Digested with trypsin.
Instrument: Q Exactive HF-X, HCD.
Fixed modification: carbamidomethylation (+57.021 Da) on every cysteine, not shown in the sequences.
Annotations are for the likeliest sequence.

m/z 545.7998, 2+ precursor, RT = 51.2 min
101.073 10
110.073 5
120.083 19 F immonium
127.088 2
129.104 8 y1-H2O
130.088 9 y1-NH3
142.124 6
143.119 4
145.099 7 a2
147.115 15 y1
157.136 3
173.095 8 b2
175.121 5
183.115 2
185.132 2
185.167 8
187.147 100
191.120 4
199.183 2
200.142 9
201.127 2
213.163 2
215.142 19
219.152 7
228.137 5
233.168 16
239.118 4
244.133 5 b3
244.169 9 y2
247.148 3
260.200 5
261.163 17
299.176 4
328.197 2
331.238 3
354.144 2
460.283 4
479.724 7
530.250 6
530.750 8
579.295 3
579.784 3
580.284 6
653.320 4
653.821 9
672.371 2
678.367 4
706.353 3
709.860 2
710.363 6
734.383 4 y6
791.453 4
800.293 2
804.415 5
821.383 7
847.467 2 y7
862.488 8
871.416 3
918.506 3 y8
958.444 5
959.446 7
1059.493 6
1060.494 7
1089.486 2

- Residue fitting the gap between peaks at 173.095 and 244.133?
  The gap amounts to 71.038; the matching residue is alanine (A) at residue mass 71.037.

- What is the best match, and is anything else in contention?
  TAALFDIDPK [almost certain]
Looks chimeric with: TIIFVTHDMDEALK [z=3] - b2 215.14, y2 260.20, y3 331.24, y4 460.28, y6 706.35, y7 821.38, y8 958.44, y9 1059.49